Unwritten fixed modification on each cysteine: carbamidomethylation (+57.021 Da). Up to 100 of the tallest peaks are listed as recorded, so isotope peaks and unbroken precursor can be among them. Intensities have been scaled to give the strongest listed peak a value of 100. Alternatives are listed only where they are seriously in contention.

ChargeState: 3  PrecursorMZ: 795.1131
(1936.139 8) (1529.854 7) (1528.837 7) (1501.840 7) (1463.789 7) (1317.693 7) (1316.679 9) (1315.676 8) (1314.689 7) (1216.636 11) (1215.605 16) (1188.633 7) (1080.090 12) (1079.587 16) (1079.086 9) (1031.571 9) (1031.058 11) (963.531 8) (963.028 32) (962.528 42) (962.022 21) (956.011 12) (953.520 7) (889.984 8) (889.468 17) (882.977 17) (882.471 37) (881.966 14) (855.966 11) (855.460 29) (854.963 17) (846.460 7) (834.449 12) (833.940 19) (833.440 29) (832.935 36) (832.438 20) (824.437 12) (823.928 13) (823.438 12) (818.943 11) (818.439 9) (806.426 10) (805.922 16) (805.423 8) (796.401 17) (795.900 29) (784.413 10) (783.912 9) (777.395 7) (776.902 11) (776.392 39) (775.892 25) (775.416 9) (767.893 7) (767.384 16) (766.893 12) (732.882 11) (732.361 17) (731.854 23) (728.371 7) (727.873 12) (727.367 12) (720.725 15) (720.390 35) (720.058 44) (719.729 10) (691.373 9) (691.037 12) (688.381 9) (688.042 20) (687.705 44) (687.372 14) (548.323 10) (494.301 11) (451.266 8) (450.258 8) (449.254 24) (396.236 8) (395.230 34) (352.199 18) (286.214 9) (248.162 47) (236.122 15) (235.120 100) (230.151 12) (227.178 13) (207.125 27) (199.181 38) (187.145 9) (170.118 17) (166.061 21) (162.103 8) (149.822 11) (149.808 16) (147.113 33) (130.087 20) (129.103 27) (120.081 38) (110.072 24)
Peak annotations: y1 (147.113) | y2 (248.162) | y3 (395.230) | y4 (494.301) | y14²⁺ (805.423) | y15²⁺ (854.963) | y16²⁺ (962.022) | y17³⁺ (687.372) | y18²⁺ (1079.086) | b2 (227.178) | y1-H2O (129.103) | y1-NH3 (130.087) | y2-H2O (230.151) | y12-NH3 (1316.679) | y15-NH3²⁺ (846.460) | y16-NH3²⁺ (953.520) | a2 (199.181) | int PHK[+86.0368] (449.254) | int HK[+86.0368]V (451.266) | int PHK[+86.0368]V (548.323) | int PHK[+86.0368]VFE (824.437) | Imm-H (110.072) | Imm-F (120.081) | y3+i (396.236) | int PHK[+86.0368]+i (450.258) | y15²⁺+i (855.460) | y15²⁺+2i (855.966) | y16²⁺+i (962.528) | y16²⁺+2i (963.028) | y16²⁺+3i (963.531) | y18²⁺+i (1079.587) | y18²⁺+2i (1080.090) | y12-NH3+i (1317.693)
Peptide candidates:
1) LLPHK[+86.0368]VFEGNRPTNSIVFTK: fairly confident
Calculated monoisotopic mass: 2382.3060 Da
Precursor error: +4.8 ppm
Matched intensity: 35%
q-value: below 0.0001
From protein: Glucose-6-phosphate isomerase (Gpi, P06745)
Residues the ladder does not order: F7-I16

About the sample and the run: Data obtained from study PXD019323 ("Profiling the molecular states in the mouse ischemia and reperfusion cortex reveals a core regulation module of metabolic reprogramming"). In terms of species, the sample is from Mus musculus. The study examines how lactate accumulating during the ischemia stage of ischemic stroke affects brain injury through protein lysine lactylation. Label-free proteome and lactylproteome profiling compared mouse ischemic cortex from sham mice, mice after 6 h ischemia, and mice after 1.5 h ischemia plus 24 h reperfusion, with three replicates per group. The digest was prepared with trypsin. Instrument: Q Exactive Plus; fragmentation: HCD.